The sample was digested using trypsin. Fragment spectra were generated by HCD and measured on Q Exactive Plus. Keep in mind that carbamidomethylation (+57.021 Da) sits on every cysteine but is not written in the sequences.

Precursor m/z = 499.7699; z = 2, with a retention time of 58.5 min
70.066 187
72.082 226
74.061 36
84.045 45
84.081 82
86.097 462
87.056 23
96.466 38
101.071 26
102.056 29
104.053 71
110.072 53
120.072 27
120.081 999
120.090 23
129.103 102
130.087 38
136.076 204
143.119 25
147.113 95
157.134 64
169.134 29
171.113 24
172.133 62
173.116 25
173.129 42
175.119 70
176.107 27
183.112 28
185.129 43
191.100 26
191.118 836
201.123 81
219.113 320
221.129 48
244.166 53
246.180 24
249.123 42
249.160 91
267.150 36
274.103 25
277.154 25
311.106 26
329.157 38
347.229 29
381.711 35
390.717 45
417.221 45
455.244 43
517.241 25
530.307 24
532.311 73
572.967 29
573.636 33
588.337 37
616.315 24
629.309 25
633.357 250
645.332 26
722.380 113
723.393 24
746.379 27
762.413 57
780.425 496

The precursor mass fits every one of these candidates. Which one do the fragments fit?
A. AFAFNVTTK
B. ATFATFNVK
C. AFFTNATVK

Answer: C

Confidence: very strong
Identified fragments: 147.113 = y1 | 246.180 = y2 | 347.229 = y3 | 532.311 = y5 | 633.357 = y6 | 780.425 = y7 | 390.717 = y7++ | 219.113 = b2 | 129.103 = y1-H2O | 130.087 = y1-NH3 | 201.123 = y4-NH3++ | 762.413 = y7-H2O | 381.711 = y7-H2O++ | 455.244 = y8-H2O++ | 191.118 = a2 | 221.129 = internal FT-CO | 249.123 = internal FT | 72.082 = Imm-V | 74.061 = Imm-T | 84.081 = Imm-K-NH3 | 87.056 = Imm-N | 120.081 = Imm-F